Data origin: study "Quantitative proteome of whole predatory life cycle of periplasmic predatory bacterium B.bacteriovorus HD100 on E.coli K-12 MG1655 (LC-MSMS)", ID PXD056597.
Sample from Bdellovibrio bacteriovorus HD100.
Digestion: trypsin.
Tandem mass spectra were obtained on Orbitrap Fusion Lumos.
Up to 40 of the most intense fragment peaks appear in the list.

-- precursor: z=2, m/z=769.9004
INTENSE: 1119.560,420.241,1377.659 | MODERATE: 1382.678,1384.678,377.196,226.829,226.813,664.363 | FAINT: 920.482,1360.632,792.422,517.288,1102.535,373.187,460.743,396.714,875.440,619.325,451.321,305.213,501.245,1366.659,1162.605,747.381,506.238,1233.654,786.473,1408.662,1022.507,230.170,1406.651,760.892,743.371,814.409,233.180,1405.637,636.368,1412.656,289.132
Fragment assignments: y3 +AMR = 377.196, y4 +E = 506.238, y5 +L = 619.325, y6 +Q = 747.381, y7 +Q = 875.440, y8 +F = 1022.507, y9 +P = 1119.560, b1 +[TMTpro]-D = 420.241, b2 +P = 517.288, b3 +F = 664.363, b4 +Q = 792.422, b5 +Q = 920.482, b7 +LE = 1162.605, b8 +A = 1233.654, y2-17 = 289.132, y9-17 = 1102.535, a3 = 636.368, p-18(2+) = 760.892, int(PFQ) = 373.187, int(PFQQ) = 501.245, int(PFQQLE) = 743.371, cleaved tag = 305.213
Top hit: [TMTpro]-DPFQQLEAMR (confidence 99%)
Modifications: a TMTpro tag on the N-terminus
Chemical formula: C61[13C]7H108N16[15N]2O20S
Theoretical neutral mass: 1537.7884 Da
Mass error: -1.4 ppm
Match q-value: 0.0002
Protein: Adventurous gliding motility protein U (agmU, Q6MMZ1)
Position in protein: 868-877
Protein's organism: Bdellovibrio bacteriovorus
Order not shown by the fragments: M9-R10